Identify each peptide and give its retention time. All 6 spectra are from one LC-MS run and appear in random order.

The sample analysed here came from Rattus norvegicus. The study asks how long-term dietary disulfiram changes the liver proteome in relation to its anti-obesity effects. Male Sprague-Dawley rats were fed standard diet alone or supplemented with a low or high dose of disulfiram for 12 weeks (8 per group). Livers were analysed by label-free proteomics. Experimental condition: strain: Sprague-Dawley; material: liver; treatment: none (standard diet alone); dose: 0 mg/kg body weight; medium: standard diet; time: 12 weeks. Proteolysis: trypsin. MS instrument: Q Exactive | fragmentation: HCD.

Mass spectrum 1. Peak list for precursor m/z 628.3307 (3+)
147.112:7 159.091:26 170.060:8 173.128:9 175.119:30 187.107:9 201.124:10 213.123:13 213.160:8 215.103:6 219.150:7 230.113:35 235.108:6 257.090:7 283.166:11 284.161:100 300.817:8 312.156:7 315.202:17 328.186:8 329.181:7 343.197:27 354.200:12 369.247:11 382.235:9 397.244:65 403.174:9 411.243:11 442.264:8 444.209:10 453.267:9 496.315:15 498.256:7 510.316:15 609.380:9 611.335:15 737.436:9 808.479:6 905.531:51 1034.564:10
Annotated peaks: {"imm. W": 159.091, "y1": 175.119, "b3-H2O": 403.174, "y3": 411.243, "y8^2": 453.267, "y4": 510.316, "y5": 609.380, "y6": 737.436, "y7": 808.479, "y8": 905.531, "y9": 1034.564}
Interpretation: WSFVESLEPAQVVHVR [99%]
Elution time: 124.7 minutes

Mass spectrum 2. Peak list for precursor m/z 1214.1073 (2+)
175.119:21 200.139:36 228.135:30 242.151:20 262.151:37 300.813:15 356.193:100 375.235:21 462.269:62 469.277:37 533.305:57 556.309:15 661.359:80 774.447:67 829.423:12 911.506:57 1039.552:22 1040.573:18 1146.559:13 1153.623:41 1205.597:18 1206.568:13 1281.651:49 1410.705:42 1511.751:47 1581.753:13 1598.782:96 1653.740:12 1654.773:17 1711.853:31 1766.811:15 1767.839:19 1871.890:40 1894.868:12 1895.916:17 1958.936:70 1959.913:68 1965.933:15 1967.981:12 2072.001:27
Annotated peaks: {"y1": 175.119, "a2": 200.139, "b2": 228.135, "internal LQ": 242.151, "y2": 262.151, "b3": 356.193, "y3": 375.235, "y4": 462.269, "b4": 469.277, "y5": 533.305, "b5": 556.309, "y6": 661.359, "y7": 774.447, "b7": 829.423, "y8": 911.506, "y9": 1039.552, "b10": 1146.559, "y10": 1153.623, "precursor-NH3^2": 1205.597, "y11": 1281.651, "y12": 1410.705, "y13": 1511.751, "y14-NH3": 1581.753, "y14": 1598.782, "b14": 1653.740, "y15": 1711.853, "y16": 1871.890, "y17": 1958.936, "b17": 1965.933, "y18": 2072.001}
Interpretation: NLQLSC[+57.0215]LSTEQNQHLQASLSR [99%]
Elution time: 94.1 minutes

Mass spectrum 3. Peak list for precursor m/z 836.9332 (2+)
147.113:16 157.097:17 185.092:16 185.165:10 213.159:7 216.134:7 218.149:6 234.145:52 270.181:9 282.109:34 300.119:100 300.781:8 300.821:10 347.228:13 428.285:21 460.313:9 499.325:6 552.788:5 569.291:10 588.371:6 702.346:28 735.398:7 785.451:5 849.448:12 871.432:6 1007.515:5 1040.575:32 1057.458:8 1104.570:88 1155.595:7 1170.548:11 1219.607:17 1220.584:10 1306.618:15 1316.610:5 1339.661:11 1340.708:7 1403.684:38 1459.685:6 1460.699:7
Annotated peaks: {"y1": 147.113, "b2": 157.097, "internal PS": 185.092, "y2-H2O": 216.134, "y2": 234.145, "b3": 270.181, "internal PSD-H2O": 282.109, "internal PSD": 300.119, "y3": 347.228, "y4": 460.313, "y11^2": 552.788, "b6": 569.291, "y6": 588.371, "y14^2": 702.346, "y7": 735.398, "y8-CH4SO": 785.451, "y8": 849.448, "y10": 1007.515, "y11-CH4SO": 1040.575, "y11": 1104.570, "y12-CH4SO": 1155.595, "y12": 1219.607, "y13": 1306.618, "y14": 1403.684}
Interpretation: VGIPSDPSANM[+15.9949]GALISK [99%]
Elution time: 86.9 minutes

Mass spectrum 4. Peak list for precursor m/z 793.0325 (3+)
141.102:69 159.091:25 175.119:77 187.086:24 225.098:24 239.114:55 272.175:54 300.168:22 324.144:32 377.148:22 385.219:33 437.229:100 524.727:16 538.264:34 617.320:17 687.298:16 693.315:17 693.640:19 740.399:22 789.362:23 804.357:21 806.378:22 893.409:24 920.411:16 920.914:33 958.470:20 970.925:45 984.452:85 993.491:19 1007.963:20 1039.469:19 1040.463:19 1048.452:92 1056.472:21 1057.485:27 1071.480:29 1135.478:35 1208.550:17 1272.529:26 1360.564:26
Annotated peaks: {"imm. W": 159.091, "y1": 175.119, "internal HS": 225.098, "internal HT": 239.114, "a2": 272.175, "b2": 300.168, "internal WH": 324.144, "b3": 437.229, "y8^2": 524.727, "y4": 538.264, "y6": 804.357, "b15^2": 920.411, "b15^2 iso1": 920.914, "b8": 958.470, "y16^2": 970.925, "y8-CH4SO": 984.452, "y17^2": 1039.469, "y8": 1048.452, "y9-CH4SO": 1071.480, "y9": 1135.478, "y10": 1272.529}
Interpretation: LWHTSSVFFHSPM[+15.9949]HEYAER [99%]
Elution time: 79.6 minutes

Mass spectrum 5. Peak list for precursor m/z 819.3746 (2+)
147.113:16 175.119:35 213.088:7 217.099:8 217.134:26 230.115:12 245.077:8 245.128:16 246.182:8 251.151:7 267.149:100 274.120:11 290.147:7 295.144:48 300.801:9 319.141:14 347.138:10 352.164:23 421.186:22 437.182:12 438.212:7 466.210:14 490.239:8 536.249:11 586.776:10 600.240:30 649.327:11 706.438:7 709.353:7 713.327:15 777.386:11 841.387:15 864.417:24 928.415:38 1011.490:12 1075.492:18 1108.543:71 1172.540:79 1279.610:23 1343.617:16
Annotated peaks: {"y1": 175.119, "internal PF-CO": 217.134, "internal PF": 245.128, "a2": 267.149, "y2": 290.147, "b2": 295.144, "internal FGN": 319.141, "b3": 352.164, "y3": 437.182, "a4": 438.212, "b4": 466.210, "y4-CH4SO": 536.249, "y9^2": 586.776, "y4": 600.240, "y5-CH4SO": 649.327, "y5": 713.327, "y6-CH4SO": 777.386, "y6": 841.387, "y7-CH4SO": 864.417, "y7": 928.415, "y8-CH4SO": 1011.490, "y8": 1075.492, "y9-CH4SO": 1108.543, "y9": 1172.540, "y11-CH4SO": 1279.610, "y11": 1343.617}
Interpretation: FFGNPFSQLYM[+15.9949]DR [99%]
Elution time: 129.0 minutes

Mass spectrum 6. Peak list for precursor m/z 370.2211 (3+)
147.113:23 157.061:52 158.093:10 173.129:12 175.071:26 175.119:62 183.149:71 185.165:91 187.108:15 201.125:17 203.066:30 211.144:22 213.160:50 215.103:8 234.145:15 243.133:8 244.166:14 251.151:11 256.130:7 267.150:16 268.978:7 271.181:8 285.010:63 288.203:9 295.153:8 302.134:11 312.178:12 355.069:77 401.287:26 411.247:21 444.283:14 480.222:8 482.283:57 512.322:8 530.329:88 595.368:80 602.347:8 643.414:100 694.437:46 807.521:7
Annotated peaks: {"y1-NH3": 158.093, "a2": 175.071, "y1": 175.119, "b2": 203.066, "y2-NH3": 295.153, "b3": 302.134, "y2": 312.178, "y3": 411.247, "y4": 482.283, "y5": 595.368, "y6": 694.437, "y7": 807.521}
Interpretation: SDVIVLAVHR [99%]
Elution time: 78.5 minutes